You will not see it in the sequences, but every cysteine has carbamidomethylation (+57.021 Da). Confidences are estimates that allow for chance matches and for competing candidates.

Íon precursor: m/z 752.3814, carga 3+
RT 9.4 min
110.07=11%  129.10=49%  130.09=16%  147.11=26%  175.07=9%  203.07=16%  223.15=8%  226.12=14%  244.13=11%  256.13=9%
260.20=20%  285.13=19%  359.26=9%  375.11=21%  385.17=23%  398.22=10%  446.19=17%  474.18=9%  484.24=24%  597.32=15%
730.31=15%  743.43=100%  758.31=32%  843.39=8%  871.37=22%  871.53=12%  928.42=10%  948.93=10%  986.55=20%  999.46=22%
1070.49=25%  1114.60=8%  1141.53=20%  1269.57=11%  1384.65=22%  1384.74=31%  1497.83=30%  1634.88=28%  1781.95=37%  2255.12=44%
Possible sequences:
1) SDDGVFHIGAAAQDKPSAEVLK [99%]
Modified residues: none; Observed mass: 2254.122 Da
Labelled peaks: 110.07 -> H immonium; 129.10 -> y1-H2O; 130.09 -> y1-NH3; 147.11 -> y1; 175.07 -> a2; 203.07 -> b2; 244.13 -> int. DK; 260.20 -> y2; 285.13 -> int. FH; 359.26 -> y3; 375.11 -> b4; 385.17 -> int. PSAE; 398.22 -> int. FHI; 446.19 -> a5; 474.18 -> b5; 484.24 -> int. PSAEV; 730.31 -> a7; 743.43 -> y7; 758.31 -> b7; 871.53 -> y8; 928.42 -> b9; 948.93 -> b19 2+; 986.55 -> y9; 999.46 -> b10; 1070.49 -> b11; 1114.60 -> y10; 1141.53 -> b12; 1269.57 -> b13; 1384.74 -> y14; 1497.83 -> y15; 1634.88 -> y16; 1781.95 -> y17; 2255.12 -> p

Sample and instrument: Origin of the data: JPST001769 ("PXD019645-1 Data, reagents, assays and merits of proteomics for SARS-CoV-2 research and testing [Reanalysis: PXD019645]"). Proteolysis: trypsin. Measured on Orbitrap Fusion Lumos.